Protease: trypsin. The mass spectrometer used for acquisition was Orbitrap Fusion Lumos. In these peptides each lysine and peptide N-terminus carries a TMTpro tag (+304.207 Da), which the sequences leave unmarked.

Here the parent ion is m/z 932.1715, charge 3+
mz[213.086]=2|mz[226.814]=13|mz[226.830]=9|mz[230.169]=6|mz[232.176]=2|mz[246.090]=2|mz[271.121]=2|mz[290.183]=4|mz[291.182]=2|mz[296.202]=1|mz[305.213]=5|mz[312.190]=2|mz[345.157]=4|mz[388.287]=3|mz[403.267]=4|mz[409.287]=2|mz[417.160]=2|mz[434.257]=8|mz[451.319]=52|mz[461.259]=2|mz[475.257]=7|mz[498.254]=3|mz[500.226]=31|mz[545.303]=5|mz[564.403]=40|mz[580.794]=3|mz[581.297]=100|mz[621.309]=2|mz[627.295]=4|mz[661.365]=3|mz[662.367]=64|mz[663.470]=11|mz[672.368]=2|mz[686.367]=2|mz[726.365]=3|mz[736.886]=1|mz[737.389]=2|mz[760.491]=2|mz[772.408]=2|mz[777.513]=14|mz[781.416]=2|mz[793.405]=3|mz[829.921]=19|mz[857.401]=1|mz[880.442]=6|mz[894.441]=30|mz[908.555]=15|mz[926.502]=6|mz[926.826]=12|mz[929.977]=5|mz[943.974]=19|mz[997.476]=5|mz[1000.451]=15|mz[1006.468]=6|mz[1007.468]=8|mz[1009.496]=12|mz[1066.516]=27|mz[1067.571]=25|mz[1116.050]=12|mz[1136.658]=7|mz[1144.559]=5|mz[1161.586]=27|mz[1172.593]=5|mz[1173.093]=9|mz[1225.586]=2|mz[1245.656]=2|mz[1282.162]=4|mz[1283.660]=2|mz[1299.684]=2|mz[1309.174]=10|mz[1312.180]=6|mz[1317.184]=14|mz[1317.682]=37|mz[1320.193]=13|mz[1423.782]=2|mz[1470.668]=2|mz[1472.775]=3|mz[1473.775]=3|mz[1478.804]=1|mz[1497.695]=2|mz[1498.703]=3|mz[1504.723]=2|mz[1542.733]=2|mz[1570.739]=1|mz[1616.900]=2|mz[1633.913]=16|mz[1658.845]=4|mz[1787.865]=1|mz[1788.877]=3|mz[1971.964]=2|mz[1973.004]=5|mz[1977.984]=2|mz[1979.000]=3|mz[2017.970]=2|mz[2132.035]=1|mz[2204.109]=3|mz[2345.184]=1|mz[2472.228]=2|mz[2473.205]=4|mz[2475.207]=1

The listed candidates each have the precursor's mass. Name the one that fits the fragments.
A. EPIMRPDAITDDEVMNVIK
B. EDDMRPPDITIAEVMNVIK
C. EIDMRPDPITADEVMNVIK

C, EIDMRPDPITADEVMNVIK. The b and y ions that match come to 19 for A, 18 for B and 29 for C.

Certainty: 99%
Identified fragments: internal PD 213.086, internal MN 246.090, cleaved tag 305.213, internal PIT 312.190, internal VMN 345.157, internal TADE 417.160, b1 434.257, y1 451.319, b5^2+ 475.257, internal PITAD 498.254, internal DMRP 500.226, y2 564.403, b7^2+ 581.297, b8-NH3^2+ 621.309, internal PITADE 627.295, b3 662.367, y3 663.470, b9^2+ 686.367, b10^2+ 736.886, b10^2+ M+1 737.389, y4-NH3 760.491, b11^2+ 772.408, y4 777.513, b4 793.405, b12^2+ 829.921, b13^2+ 894.441, y5 908.555, p-NH3^3+ 926.502, b14^2+ 943.974, b15^2+ 1009.496, b16^2+ 1066.516, b17^2+ 1116.050, y7 1136.658, b7-NH3 1144.559, b7 1161.586, b18^2+ 1172.593, b18^2+ M+1 1173.093, y10 1423.782, b10 1472.775, b10 M+1 1473.775, y12 1633.913, b12 1658.845, b13 1787.865, b15 2017.970, b16 2132.035